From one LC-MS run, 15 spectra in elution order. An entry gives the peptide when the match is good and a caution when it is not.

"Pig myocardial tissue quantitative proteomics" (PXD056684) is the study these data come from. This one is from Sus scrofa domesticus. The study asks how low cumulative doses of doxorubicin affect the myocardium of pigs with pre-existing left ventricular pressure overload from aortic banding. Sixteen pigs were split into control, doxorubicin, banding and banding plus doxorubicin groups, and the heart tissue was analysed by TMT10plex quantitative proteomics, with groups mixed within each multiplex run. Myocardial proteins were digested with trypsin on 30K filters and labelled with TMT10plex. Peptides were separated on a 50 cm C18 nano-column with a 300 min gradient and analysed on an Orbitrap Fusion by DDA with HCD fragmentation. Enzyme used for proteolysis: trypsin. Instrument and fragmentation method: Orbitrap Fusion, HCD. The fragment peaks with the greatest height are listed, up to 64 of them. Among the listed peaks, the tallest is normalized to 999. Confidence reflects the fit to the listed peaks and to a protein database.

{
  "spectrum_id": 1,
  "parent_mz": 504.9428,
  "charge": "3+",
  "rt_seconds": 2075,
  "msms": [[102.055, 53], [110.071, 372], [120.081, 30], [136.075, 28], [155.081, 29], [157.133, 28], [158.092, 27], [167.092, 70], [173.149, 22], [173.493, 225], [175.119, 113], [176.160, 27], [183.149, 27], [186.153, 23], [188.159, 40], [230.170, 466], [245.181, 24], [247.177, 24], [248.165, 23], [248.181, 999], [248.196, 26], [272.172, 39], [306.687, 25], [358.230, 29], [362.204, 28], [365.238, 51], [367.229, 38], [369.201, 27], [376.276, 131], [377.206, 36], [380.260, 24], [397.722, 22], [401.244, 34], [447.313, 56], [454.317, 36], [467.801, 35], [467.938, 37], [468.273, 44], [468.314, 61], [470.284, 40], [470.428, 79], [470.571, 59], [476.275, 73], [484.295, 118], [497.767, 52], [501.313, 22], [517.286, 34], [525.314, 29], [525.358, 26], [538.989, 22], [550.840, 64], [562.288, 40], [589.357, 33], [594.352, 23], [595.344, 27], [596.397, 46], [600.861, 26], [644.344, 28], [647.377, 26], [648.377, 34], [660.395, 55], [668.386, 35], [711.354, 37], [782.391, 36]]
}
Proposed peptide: [TMT6plex]-M[Oxidation]VLAAAGGVEH[Carbamidomethyl]R
Conf.: 0.75
Other contenders: other, probability 0.25
Fragment matches: 102.055 is imm E; 110.071 is imm H; 158.092 is y1-NH3; 175.119 is y1; 230.170 is cleaved tag; 369.201 is y2; 377.206 is b1; 476.275 is b2; 525.358 is b3-CH4SO; 589.357 is b3; 596.397 is b4-CH4SO; 660.395 is b4; 711.354 is y6; 782.391 is y7

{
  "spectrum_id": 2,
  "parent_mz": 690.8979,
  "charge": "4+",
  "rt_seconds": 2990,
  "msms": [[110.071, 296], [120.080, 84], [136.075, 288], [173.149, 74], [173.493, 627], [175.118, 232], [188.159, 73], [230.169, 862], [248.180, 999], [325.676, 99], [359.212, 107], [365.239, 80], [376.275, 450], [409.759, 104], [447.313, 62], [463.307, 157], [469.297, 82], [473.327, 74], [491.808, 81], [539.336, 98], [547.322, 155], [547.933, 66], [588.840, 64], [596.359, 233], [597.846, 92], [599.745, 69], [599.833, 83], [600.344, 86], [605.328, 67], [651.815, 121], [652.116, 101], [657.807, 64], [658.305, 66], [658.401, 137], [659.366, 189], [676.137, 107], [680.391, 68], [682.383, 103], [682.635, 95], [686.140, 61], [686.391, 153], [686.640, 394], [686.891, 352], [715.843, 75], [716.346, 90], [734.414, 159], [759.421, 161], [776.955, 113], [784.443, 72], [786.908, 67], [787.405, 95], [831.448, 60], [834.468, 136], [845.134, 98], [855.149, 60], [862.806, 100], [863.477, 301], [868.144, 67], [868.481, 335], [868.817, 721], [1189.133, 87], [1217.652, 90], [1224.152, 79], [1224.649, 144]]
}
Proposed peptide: [TMT6plex]-K[TMT6plex]GSSFQTVSALH[Carbamidomethyl]RENLNK[TMT6plex]
Conf.: 0.40
Other contenders: other, probability 0.60
Fragment matches: 110.071 is imm H; 120.080 is imm F; 230.169 is cleaved tag; 376.275 is y1; 409.759 is b4++; 547.322 is b6++; 588.840 is b7-H2O++; 597.846 is b7++; 682.383 is b9-NH3++; 686.391 is p-H2O++++; 686.640 is p-NH3++++; 686.891 is p-NH3++++ M+1; 734.414 is y10++; 834.468 is y12++

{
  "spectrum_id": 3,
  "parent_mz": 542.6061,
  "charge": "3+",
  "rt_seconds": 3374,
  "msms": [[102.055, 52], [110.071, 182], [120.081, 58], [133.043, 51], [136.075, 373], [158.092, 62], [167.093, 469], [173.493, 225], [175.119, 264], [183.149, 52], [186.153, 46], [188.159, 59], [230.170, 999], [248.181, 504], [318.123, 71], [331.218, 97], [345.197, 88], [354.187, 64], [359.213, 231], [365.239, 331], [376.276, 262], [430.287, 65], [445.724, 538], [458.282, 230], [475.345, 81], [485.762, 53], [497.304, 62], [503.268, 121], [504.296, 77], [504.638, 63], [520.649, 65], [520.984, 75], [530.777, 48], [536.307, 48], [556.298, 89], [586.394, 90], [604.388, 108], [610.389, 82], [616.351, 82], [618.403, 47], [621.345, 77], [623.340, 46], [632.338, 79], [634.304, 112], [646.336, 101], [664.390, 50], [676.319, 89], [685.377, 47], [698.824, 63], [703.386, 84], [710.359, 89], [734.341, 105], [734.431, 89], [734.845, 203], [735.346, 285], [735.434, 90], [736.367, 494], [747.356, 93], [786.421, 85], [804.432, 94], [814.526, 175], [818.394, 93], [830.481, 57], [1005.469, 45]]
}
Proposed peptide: [TMT6plex]-K[Succinyl]YDQESTNRR
Conf.: 0.90
Precursor mass error: -2.7 ppm
Intensity explained: 35%
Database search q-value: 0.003
Fragment matches: 102.055 is imm E; 136.075 is imm Y; 158.092 is y1-NH3; 175.119 is y1; 230.170 is cleaved tag; 331.218 is y2; 430.287 is a1; 445.724 is y7++; 458.282 is b1; 621.345 is b2; 736.367 is b3; 1005.469 is y8

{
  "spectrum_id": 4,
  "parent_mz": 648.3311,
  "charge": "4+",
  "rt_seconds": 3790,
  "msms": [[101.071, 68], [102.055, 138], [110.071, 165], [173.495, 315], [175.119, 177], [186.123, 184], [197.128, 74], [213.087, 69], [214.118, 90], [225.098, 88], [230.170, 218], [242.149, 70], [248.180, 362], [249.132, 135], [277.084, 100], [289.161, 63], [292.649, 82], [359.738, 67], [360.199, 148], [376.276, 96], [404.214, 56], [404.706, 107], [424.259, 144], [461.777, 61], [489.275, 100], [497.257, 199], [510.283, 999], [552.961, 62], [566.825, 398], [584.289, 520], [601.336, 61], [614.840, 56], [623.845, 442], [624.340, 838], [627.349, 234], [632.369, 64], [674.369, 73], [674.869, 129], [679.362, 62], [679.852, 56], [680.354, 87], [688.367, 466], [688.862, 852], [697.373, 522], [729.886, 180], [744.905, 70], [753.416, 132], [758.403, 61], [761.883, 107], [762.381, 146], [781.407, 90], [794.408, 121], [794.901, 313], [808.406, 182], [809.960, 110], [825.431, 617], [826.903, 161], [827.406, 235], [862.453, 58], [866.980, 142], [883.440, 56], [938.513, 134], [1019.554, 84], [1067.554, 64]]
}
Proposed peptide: [TMT6plex]-K[TMT6plex]MEGDLN[Deamidated]EM[Oxidation]EIQLSHANR
Conf.: 0.95
Precursor mass error: +0.8 ppm
Intensity explained: 65%
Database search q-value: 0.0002
Fragment matches: 101.071 is imm Q; 102.055 is imm E; 110.071 is imm H; 175.119 is y1; 225.098 is int. SH; 230.170 is cleaved tag; 242.149 is int. IQ; 249.132 is y4++; 277.084 is int. EM[Oxidation]; 289.161 is y2; 292.649 is y5++; 359.738 is b2++; 360.199 is y3; 404.214 is y7-H2O++; 404.706 is y7-NH3++; 424.259 is b3++; 497.257 is y4; 510.283 is b5++; 566.825 is b6++; 584.289 is y5; 624.340 is b7++; 679.362 is y6-H2O; 679.852 is b8-H2O++; 680.354 is b8-H2O++ M+1; 688.862 is b8++; 697.373 is y6; 762.381 is b9++; 808.406 is y7-NH3; 825.431 is y7; 826.903 is b10++; 827.406 is b10++ M+1; 883.440 is b11++; 938.513 is y8; 1019.554 is b5; 1067.554 is y9

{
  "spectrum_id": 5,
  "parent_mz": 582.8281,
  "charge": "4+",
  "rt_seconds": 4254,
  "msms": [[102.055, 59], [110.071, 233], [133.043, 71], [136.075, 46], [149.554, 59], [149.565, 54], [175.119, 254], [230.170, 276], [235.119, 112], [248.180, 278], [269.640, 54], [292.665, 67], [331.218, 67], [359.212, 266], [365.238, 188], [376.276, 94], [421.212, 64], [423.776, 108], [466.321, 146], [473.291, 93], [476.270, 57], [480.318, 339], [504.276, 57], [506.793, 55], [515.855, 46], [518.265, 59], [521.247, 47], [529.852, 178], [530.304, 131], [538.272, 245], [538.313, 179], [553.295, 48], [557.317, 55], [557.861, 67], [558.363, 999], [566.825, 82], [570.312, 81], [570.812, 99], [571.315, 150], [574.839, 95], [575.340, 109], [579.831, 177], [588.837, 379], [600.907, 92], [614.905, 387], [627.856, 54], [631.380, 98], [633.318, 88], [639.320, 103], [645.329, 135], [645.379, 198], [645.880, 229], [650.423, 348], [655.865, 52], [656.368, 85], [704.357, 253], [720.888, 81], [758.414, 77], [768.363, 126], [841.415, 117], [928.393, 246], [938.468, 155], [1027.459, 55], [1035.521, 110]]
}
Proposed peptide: [TMT6plex]-K[TMT6plex]TTGLVGLAVC[Carbamidomethyl]ETPHER with an M+2 precursor
Conf.: 0.99
Intensity explained: 44%
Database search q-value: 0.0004
Fragment matches: 102.055 is imm E; 110.071 is imm H; 133.043 is imm C(cam); 175.119 is y1; 230.170 is cleaved tag; 269.640 is y4++; 423.776 is b4++; 480.318 is b5++; 521.247 is y4-NH3; 529.852 is b6++; 538.272 is y4; 558.363 is b7++; 614.905 is b8++; 639.320 is y5; 650.423 is b9++; 768.363 is y6; 928.393 is y7; 1027.459 is y8

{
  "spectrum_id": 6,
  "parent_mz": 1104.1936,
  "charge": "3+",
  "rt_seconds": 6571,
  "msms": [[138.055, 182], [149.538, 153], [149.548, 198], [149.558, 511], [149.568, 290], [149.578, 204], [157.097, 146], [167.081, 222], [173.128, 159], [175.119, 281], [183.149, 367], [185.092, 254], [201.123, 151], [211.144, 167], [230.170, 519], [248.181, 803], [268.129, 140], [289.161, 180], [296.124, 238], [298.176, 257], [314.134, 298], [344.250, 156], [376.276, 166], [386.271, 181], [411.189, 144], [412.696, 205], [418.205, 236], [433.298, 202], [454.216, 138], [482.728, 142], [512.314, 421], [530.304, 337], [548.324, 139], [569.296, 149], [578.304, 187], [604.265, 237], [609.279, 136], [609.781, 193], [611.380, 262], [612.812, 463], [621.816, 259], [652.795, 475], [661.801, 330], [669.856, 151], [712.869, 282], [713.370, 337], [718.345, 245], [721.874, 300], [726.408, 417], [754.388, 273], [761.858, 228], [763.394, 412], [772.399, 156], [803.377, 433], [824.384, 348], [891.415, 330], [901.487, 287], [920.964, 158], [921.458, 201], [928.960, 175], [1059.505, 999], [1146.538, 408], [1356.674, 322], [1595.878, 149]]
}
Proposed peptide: [TMT6plex]-RGS[Phospho]VDTGPSSSLSTPSEPLSPASSLGEERN
Conf.: 0.95
Precursor mass error: +0.8 ppm
Intensity explained: 47%
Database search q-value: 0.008
Fragment matches: 230.170 is cleaved tag; 289.161 is y2; 296.124 is int. PSE-H2O; 298.176 is int. PLS; 314.134 is int. PSE; 386.271 is b1; 411.189 is int. PSEP; 412.696 is b5++; 418.205 is y3; 454.216 is b6-H2O++; 482.728 is b7-H2O++; 512.314 is b3-H3PO4; 578.304 is b10-H3PO4++; 604.265 is y5; 611.380 is b4-H3PO4; 621.816 is b11-H3PO4++; 661.801 is b11-H2O++; 718.345 is b12-H2O++; 721.874 is b13-H3PO4++; 726.408 is b5-H3PO4; 761.858 is b13-H2O++; 772.399 is b14-H3PO4++; 824.384 is b5; 891.415 is y8; 928.960 is b17-H3PO4++; 1059.505 is y10; 1146.538 is y11; 1356.674 is y13

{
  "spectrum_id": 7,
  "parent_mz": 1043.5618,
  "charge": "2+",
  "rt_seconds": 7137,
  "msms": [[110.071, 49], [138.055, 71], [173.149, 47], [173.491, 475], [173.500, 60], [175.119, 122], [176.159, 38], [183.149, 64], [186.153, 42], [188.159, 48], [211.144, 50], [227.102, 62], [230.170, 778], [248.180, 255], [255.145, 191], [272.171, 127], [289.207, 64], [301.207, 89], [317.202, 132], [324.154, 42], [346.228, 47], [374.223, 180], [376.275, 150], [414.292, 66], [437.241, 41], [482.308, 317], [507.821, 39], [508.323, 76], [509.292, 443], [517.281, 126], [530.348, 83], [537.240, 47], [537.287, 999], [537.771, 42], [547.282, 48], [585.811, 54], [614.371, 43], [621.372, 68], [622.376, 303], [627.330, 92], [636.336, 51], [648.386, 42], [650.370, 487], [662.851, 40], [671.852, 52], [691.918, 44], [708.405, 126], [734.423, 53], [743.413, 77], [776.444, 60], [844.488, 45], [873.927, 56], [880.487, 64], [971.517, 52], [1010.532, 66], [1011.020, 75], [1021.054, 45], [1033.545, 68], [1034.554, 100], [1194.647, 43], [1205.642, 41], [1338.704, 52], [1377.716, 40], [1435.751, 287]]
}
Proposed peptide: [TMT6plex]-SGYIPSGNSLATPEPIPR with an M+1 precursor
Conf.: 0.99
Intensity explained: 64%
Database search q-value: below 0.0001
Fragment matches: 175.119 is y1; 183.149 is int. IP-CO; 211.144 is int. IP; 227.102 is int. PE; 230.170 is cleaved tag; 255.145 is y2-NH3; 272.171 is y2; 289.207 is a1; 317.202 is b1; 324.154 is int. PEP; 346.228 is a2; 374.223 is b2; 437.241 is int. PEPI; 482.308 is y4; 509.292 is a3; 537.287 is b3; 622.376 is a4; 650.370 is b4; 708.405 is y6; 880.487 is y8; 1034.554 is p-NH3++; 1194.647 is y11; 1205.642 is b10; 1338.704 is y13; 1377.716 is b12; 1435.751 is y14

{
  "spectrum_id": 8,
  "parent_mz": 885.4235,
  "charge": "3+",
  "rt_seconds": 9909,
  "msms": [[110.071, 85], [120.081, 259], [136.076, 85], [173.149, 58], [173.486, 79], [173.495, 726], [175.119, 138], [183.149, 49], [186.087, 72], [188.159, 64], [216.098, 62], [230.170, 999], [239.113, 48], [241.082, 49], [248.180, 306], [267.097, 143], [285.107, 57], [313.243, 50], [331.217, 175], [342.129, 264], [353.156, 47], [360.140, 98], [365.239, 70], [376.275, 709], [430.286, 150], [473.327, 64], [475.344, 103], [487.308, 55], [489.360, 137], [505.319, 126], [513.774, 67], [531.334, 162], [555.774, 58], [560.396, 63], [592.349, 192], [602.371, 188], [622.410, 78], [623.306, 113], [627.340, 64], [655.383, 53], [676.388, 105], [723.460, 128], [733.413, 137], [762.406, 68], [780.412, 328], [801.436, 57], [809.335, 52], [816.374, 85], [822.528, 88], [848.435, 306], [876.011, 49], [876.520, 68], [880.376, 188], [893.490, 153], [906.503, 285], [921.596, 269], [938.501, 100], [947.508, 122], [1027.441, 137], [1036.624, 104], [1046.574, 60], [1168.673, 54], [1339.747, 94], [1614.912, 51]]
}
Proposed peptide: [TMT6plex]-MGM[Oxidation]DEAFSQGQANFLGMSEK[TMT6plex] with an M+2 precursor
Conf.: 0.50
Other contenders: [TMT6plex]-M[Oxidation]GMDEAFSQGQANFLGMSEK[TMT6plex] with an M+2 precursor, probability 0.40
Too few site-determining ions to place the modification firmly.
Fragment matches for the first candidate: 120.081 is imm F; 230.170 is cleaved tag; 376.275 is y1; 487.308 is y2-H2O; 505.319 is y2; 592.349 is y3; 762.406 is y5-H2O; 780.412 is y5; 809.335 is b5; 816.374 is b6-CH4SO; 880.376 is b6; 893.490 is y6; 1027.441 is b7

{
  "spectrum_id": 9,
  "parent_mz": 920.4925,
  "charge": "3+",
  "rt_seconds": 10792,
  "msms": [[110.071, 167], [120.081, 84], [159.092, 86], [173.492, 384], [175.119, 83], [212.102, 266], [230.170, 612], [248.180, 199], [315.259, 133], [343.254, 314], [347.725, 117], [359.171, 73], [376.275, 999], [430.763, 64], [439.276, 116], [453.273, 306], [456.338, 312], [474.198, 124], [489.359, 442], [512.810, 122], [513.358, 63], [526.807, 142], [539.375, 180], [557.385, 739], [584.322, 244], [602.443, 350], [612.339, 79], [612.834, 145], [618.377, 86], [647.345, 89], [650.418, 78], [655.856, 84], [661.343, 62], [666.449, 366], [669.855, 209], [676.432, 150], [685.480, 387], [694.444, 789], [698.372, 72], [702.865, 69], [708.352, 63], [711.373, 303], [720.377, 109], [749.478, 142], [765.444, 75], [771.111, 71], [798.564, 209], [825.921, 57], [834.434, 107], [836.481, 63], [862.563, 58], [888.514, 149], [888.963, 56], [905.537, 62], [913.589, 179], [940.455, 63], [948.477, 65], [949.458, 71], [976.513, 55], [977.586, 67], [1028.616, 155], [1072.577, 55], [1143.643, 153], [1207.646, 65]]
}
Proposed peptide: [TMT6plex]-VAM[Oxidation]N[Deamidated]ILNSGRFSMGSTVAGMLK[TMT6plex]
Conf.: 0.25
Other contenders: [TMT6plex]-VAM[Oxidation]NILN[Deamidated]SGRFSMGSTVAGMLK[TMT6plex], probability 0.05; other, probability 0.70
Fragment matches for the first candidate: 120.081 is imm F; 230.170 is cleaved tag; 376.275 is y1; 489.359 is y2; 612.339 is y10++; 647.345 is y11-NH3++; 655.856 is y11++; 720.377 is y12-H2O++; 825.921 is b13-NH3++; 834.434 is b13++; 888.514 is b6; 948.477 is b16-NH3++

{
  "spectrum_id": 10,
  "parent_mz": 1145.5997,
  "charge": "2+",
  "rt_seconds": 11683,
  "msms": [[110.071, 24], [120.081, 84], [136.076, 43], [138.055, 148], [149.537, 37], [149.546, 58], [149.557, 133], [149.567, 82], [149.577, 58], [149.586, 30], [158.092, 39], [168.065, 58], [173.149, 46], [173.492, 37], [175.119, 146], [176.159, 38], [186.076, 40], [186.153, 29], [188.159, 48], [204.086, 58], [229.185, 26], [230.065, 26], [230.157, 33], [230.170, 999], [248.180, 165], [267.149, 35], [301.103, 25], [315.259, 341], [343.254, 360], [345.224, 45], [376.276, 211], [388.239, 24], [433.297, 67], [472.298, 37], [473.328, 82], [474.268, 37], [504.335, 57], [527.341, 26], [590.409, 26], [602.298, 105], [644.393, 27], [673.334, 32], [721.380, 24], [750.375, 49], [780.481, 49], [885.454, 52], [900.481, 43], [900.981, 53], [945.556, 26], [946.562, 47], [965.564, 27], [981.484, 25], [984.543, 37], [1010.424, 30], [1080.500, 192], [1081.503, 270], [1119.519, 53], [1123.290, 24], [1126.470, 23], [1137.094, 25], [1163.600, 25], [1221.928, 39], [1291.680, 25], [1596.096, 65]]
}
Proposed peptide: [TMT6plex]-IPSEGGDLQSNLVFEEIGR with an M+1 precursor
Conf.: 0.99
Intensity explained: 43%
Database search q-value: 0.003
Fragment matches: 120.081 is imm F; 158.092 is y1-NH3; 175.119 is y1; 230.170 is cleaved tag; 315.259 is a1; 343.254 is b1; 345.224 is y3; 474.268 is y4; 527.341 is b3; 750.375 is y6; 885.454 is b7; 1163.600 is y10; 1291.680 is y11

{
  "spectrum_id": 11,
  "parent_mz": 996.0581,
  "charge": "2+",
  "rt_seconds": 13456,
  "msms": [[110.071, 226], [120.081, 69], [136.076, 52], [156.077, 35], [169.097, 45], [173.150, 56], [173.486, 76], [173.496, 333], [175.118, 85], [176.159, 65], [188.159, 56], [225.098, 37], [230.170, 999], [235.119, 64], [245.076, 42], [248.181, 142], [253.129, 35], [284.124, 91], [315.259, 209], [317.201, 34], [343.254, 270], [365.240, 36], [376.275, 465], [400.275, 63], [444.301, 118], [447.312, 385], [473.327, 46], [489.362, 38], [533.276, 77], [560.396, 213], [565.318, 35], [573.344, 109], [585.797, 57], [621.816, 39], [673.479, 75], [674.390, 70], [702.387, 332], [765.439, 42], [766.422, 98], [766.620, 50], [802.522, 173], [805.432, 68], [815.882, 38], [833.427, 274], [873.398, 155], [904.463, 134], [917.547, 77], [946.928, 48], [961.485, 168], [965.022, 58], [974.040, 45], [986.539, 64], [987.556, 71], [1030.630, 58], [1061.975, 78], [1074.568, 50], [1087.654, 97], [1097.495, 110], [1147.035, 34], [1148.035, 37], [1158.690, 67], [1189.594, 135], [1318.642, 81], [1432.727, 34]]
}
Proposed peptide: [TMT6plex]-LTEEMAGLDEIIAK[TMT6plex]
Conf.: 0.99
Precursor mass error: -2.3 ppm
Intensity explained: 62%
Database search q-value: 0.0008
Cleavage: one end was not made by the enzyme
Fragment matches: 230.170 is cleaved tag; 245.076 is int. DE; 315.259 is a1; 343.254 is b1; 376.275 is y1; 444.301 is b2; 447.312 is y2; 560.396 is y3; 573.344 is b3; 673.479 is y4; 674.390 is a4; 702.387 is b4; 802.522 is y5; 805.432 is a5; 833.427 is b5; 904.463 is b6; 917.547 is y6; 961.485 is b7; 1030.630 is y7; 1074.568 is b8; 1087.654 is y8; 1158.690 is y9; 1189.594 is b9; 1318.642 is b10

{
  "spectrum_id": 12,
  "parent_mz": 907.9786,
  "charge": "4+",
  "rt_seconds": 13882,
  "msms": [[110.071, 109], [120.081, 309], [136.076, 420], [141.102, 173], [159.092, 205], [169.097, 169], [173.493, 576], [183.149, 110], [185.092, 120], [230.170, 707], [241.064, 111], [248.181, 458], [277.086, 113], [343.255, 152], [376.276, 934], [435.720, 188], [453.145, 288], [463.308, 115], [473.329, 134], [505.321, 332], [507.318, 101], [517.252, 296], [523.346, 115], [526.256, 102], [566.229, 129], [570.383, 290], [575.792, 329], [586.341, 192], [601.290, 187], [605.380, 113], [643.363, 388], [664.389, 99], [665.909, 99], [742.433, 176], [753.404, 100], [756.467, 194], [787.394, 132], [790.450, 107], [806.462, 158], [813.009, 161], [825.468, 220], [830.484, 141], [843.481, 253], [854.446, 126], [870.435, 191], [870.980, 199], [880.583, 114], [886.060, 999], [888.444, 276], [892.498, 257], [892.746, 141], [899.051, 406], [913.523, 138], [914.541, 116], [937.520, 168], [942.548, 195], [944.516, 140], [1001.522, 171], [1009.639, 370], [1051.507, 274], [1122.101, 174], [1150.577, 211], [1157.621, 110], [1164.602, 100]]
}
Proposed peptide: [TMT6plex]-GLQDVTVM[Oxidation]EPAPAWFEC[Carbamidomethyl]ELSIPSVRPPK[TMT6plex] with an M+1 precursor
Conf.: 0.65
Other contenders: [TMT6plex]-GLQDVTVMEP[Oxidation]APAWFEC[Carbamidomethyl]ELSIPSVRPPK[TMT6plex] with an M+1 precursor, probability 0.10; [TMT6plex]-GLQDVTVMEPAP[Oxidation]AWFEC[Carbamidomethyl]ELSIPSVRPPK[TMT6plex] with an M+1 precursor, probability 0.10; [TMT6plex]-GLQDVTVMEPAPAW[Oxidation]FEC[Carbamidomethyl]ELSIPSVRPPK[TMT6plex] with an M+1 precursor, probability 0.05
Too few site-determining ions to place the modification firmly.
Fragment matches for the first candidate: 120.081 is imm F; 159.092 is imm W; 230.170 is cleaved tag; 376.276 is y1; 473.329 is y2; 505.321 is y7++; 570.383 is y3; 605.380 is y9++; 643.363 is b4; 742.433 is b5; 806.462 is y12++; 825.468 is b6-H2O; 843.481 is b6; 870.980 is y13++; 942.548 is b7; 944.516 is y14++; 1009.639 is y7

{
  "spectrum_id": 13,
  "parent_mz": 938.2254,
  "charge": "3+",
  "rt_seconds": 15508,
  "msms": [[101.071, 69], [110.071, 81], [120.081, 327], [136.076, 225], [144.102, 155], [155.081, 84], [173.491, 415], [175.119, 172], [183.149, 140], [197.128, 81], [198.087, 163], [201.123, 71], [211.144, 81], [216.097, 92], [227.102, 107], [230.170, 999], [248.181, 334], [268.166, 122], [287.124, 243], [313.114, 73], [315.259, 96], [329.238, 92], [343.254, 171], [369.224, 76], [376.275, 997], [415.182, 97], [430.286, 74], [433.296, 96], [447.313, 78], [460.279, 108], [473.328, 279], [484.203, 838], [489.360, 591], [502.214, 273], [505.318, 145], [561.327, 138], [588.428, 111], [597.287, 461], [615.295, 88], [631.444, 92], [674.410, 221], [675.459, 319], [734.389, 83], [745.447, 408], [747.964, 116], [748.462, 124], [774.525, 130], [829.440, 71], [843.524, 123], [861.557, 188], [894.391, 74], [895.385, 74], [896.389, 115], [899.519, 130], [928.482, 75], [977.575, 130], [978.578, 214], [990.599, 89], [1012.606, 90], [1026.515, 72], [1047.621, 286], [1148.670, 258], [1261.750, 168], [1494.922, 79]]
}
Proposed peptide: [TMT6plex]-VMTIAPGLFGTPLLNTLPDK[TMT6plex]VR with an M+1 precursor
Conf.: 0.99
Intensity explained: 26%
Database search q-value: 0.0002
Fragment matches: 120.081 is imm F; 175.119 is y1; 230.170 is cleaved tag; 329.238 is b1; 460.279 is b2; 561.327 is b3; 631.444 is y3; 674.410 is b4; 745.447 is b5; 747.964 is y11++; 748.462 is y11++ M+1; 843.524 is y5; 899.519 is b7; 1012.606 is b8; 1494.922 is y11

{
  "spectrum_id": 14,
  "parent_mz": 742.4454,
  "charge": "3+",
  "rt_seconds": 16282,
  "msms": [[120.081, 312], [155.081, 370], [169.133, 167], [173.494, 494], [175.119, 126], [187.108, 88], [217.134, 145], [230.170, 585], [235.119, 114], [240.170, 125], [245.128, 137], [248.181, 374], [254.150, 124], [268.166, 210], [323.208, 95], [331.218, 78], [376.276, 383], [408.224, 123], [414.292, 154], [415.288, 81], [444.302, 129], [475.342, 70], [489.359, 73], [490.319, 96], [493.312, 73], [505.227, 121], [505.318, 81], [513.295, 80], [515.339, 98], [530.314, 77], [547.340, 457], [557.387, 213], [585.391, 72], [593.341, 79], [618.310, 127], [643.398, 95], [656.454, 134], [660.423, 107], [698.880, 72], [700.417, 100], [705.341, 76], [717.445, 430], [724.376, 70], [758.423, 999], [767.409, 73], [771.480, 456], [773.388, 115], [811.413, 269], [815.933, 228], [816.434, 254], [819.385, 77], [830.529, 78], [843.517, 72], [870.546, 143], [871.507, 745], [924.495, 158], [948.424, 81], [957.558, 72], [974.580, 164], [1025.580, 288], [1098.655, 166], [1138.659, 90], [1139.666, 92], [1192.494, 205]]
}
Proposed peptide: [TMT6plex]-AITQDLPGLLGSLGLGK[TMT6plex]N
Conf.: 0.99
Precursor mass error: -2.4 ppm
Intensity explained: 42%
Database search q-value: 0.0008
Cleavage: one end was not made by the enzyme
Fragment matches: 230.170 is cleaved tag; 268.166 is int. LPG; 414.292 is b2; 490.319 is y2; 515.339 is b3; 530.314 is y3-NH3; 547.340 is y3; 585.391 is int. GLGK[TMT6plex]; 643.398 is b4; 660.423 is y4; 700.417 is y5-NH3; 717.445 is y5; 758.423 is b5; 830.529 is y6; 843.517 is a6; 871.507 is b6; 957.558 is y8-NH3; 974.580 is y8; 1025.580 is b8; 1138.659 is b9; 1139.666 is b9 M+1

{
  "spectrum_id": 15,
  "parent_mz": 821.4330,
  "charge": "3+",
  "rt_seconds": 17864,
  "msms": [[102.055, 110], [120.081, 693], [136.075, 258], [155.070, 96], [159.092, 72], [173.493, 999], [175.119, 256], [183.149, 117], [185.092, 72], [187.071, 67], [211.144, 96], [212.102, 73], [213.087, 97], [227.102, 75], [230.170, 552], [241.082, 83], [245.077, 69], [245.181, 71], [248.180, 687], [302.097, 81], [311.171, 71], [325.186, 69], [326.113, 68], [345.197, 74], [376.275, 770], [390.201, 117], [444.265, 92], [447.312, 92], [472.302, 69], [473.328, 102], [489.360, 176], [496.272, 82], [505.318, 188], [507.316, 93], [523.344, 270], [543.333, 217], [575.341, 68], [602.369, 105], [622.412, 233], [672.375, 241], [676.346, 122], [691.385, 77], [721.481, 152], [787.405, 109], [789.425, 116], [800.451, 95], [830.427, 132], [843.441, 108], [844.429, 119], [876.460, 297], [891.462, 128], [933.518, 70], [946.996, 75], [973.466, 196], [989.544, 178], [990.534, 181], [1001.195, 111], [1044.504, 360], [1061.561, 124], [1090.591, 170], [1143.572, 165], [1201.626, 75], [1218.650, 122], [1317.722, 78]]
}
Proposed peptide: [TMT6plex]-DVVEN[Deamidated]GEAVVQTLSLMEQLR with an M+2 precursor
Conf.: 0.90
Intensity explained: 33%
Fragment matches: 102.055 is imm E; 175.119 is y1; 230.170 is cleaved tag; 302.097 is int. EN[Deamidated]G; 345.197 is b1; 444.265 is b2; 543.333 is b3; 672.375 is b4; 676.346 is y5; 787.405 is b5; 789.425 is y6; 844.429 is b6; 876.460 is y7; 973.466 is b7; 989.544 is y8; 1044.504 is b8; 1090.591 is y9; 1143.572 is b9; 1201.626 is y10-NH3; 1218.650 is y10; 1317.722 is y11